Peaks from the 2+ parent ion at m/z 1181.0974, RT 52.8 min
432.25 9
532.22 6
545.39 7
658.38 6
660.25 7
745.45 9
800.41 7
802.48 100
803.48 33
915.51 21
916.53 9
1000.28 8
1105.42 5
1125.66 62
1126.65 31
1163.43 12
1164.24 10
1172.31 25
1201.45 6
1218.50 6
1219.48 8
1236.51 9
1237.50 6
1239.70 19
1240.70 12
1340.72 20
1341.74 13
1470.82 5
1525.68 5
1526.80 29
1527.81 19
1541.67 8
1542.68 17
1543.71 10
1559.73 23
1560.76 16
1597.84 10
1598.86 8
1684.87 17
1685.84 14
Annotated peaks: 432.25 = y3+ +QER; 545.39 = y4+ +I; 658.38 = y5+ +L; 745.45 = y6+ +S; 802.48 = y7+ +G; 915.51 = y8+ +I; 1125.66 = y10+ +PL; 1239.70 = y11+ +N; 1340.72 = y12+ +T; 1526.80 = y14+ +GE; 1597.84 = y15+ +A; 1684.87 = y16+ +S; 1000.28 = y18++ +WQ; 1236.51 = b11+; 1559.73 = b14+ +PLI; 532.22 = b4-NH3+; 660.25 = b5-NH3+; 1105.42 = b10-NH3+; 1218.50 = b11-H2O+; 1219.48 = b11-NH3+; 1541.67 = b14-H2O+; 1542.68 = b14-NH3+; 1172.31 = p-H2O++; 803.48 = y7+ isotope; 916.53 = y8+ isotope; 1126.65 = y10+ isotope; 1237.50 = b11+ isotope; 1240.70 = y11+ isotope; 1341.74 = y12+ isotope; 1527.81 = y14+ isotope; 1543.71 = b14-NH3+ isotope; 1560.76 = b14+ isotope; 1685.84 = y16+ isotope
Interpretation: QSFWQSAGETNPLIGSLIQER (near certain, 99%)
Mods: none
Error: +1.8 ppm
Intensity explained: 92%
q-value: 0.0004
Neutral mass: 2360.180 Da

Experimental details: MS instrument: Orbitrap Fusion ETD | fragmentation: CID. Fragment masses are of low resolution, good to about 0.5 m/z. Source: synthetic peptides.